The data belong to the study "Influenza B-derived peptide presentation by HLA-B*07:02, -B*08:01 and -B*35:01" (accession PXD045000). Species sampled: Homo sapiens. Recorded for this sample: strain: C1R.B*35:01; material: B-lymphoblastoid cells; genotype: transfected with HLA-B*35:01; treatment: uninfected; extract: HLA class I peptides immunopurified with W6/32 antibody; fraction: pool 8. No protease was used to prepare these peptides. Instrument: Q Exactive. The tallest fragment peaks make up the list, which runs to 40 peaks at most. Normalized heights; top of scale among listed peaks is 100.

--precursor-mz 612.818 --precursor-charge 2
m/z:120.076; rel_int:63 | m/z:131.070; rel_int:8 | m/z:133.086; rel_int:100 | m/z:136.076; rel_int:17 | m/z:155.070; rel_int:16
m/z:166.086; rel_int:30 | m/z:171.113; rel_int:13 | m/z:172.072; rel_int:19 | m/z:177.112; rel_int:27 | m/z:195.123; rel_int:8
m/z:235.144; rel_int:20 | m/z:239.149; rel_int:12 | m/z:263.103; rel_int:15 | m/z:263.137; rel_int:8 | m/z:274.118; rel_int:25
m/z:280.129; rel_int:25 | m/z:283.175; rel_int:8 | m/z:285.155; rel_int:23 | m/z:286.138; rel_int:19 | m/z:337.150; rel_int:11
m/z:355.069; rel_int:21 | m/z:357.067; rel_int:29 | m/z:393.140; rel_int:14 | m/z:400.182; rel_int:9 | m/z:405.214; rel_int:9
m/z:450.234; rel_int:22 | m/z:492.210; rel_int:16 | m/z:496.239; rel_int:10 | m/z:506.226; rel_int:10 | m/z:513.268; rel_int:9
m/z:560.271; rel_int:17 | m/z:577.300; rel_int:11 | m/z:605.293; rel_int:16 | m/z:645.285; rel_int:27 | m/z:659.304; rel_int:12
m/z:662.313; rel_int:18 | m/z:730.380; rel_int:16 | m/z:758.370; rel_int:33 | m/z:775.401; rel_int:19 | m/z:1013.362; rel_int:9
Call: VYDNIGILGNF
ID confidence: very strong
Runners-up: none
Explained intensity: 43%
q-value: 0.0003
Residues whose order the peaks leave open: V1-Y2, D3-N4
Annotation:
b7-NH3 758.370
y1 166.086
b6-NH3 645.285
y2 280.129
NIG internal 285.155
y4 450.234
a2 235.144
b7 775.401
b6 662.313
imm. Y 136.076
b5 605.293
b4 492.210
y2-NH3 263.103
YDN internal 393.140
y3 337.150
a5 577.300
YDNI internal 506.226
DNIG internal 400.182
b2 263.137